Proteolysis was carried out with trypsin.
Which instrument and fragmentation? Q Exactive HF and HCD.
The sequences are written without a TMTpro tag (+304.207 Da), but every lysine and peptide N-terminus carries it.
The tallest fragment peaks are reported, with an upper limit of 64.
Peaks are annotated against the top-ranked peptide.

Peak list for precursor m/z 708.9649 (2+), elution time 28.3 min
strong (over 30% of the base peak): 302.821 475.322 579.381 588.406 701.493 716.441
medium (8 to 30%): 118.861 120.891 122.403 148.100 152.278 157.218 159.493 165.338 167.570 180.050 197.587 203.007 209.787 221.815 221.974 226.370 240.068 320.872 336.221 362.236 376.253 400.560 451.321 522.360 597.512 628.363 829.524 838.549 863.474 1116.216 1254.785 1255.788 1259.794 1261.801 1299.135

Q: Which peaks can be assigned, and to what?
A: 451.32 (y1 +K) | 522.36 (y2 +A) | 579.38 (y3 +G) | 716.44 (y4 +H) | 829.52 (y5 +I) | 362.24 (b1 +G) | 475.32 (b2 +L) | 588.41 (b3 +I) | 701.49 (b4 +I) | 838.55 (b5 +H)

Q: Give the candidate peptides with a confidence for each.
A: GLIIHGAK (99%)

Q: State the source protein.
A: Ethylmalonyl-CoA decarboxylase (Echdc1, Q9D9V3), residues 116 to 123.

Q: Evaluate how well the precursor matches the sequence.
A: Calculation gives m/z 708.9628, hence an error of +3.0 ppm.